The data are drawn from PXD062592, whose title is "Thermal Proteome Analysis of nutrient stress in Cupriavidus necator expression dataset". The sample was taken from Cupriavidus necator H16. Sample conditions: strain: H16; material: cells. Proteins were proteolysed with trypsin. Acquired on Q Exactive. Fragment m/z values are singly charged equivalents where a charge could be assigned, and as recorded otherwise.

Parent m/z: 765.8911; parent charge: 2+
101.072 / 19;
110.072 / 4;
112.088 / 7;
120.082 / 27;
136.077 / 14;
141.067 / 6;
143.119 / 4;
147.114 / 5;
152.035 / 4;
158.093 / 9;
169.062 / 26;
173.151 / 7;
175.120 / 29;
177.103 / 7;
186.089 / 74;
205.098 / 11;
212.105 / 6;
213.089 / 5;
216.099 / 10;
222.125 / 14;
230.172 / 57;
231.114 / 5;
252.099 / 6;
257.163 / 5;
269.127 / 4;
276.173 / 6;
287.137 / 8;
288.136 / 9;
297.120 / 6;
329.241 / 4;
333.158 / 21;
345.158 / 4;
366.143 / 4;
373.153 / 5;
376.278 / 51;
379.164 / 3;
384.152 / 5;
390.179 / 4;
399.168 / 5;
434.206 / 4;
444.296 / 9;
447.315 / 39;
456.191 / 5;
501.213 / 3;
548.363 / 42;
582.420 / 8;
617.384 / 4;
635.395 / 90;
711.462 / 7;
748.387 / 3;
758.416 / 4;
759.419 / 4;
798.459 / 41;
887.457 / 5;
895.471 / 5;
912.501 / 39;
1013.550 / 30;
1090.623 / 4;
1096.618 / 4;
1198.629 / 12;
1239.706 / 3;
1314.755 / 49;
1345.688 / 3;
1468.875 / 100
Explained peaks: y1+ (376.278) | y2+ (447.315) | y3+ (548.363) | y4+ (635.395) | y5+ (798.459) | y6+ (912.501) | y7+ (1013.550) | y9+ (1198.629) | b2+ (186.089) | b3+ (333.158) | b4+ (390.179) | y4-H2O+ (617.384) | y6-NH3+ (895.471) | b2-NH3+ (169.062) | b4-NH3+ (373.153) | b5-NH3+ (501.213) | a2+ (158.093) | int FG-CO (177.103) | int FG (205.098) | int TN (216.099) | int GQT-H2O (269.127) | int GQT (287.137) | int TNY (379.164) | int FGQT (434.206) | imm(Q) (101.072) | imm(F) (120.082) | imm(Y) (136.077) | tag ion (230.172)
Proposed peptides:
  GQFGQTNYSTAK[+229.1629] (confidence 0.99)
Formula: C64[13C]4H104N17[15N]O22
Calculated monoisotopic mass: 1529.7677 Da
Explained intensity: 65%
Backbone bonds with an ion: 10 of 11
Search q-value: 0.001
From protein: Acetoacetyl-CoA reductase (phaB, P14697)
Residues: 146-157
Organism: Cupriavidus necator
Observed mass: 1529.768 Da